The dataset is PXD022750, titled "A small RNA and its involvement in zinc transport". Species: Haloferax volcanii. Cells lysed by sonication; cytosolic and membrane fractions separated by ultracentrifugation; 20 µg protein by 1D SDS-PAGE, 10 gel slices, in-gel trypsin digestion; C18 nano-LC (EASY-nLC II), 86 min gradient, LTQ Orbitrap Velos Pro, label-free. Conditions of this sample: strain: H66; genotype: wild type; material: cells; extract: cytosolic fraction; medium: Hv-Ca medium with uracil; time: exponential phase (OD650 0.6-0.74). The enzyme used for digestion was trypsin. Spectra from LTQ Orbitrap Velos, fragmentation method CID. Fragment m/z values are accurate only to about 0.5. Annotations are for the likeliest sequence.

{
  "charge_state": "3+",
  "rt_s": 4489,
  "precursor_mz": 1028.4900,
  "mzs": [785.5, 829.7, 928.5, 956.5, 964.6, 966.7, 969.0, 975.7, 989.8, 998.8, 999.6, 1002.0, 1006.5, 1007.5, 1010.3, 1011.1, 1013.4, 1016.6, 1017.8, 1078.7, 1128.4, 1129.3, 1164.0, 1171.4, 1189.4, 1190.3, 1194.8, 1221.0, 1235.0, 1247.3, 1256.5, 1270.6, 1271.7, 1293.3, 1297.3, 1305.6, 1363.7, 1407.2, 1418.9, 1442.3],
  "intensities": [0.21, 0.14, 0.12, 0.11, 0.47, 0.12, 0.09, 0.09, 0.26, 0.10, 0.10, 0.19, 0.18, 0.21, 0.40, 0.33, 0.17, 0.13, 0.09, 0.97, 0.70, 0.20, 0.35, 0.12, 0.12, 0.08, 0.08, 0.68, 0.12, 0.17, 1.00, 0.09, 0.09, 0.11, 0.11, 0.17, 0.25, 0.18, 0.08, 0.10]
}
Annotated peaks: 928.5 = b10, 964.6 = y19 2+, 1078.7 = y21 2+, 1128.4 = y22 2+, 1164.0 = y23 2+, 1221.0 = y24 2+, 1256.5 = y25 2+, 1305.6 = y26 2+, 1442.3 = y29 2+
Proposed peptides:
1) AEASDVANAVLDGTDAVM[Oxidation]LSGETAVGDHPVR, 90%
PTMs: oxidation on M18
Error: -1.0 ppm
Intensity explained: 49%
Bonds covered: 8 of 30
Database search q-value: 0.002
Order not fixed by the main ion series: A1-E2, A3-D5, L11-D12, G13-R31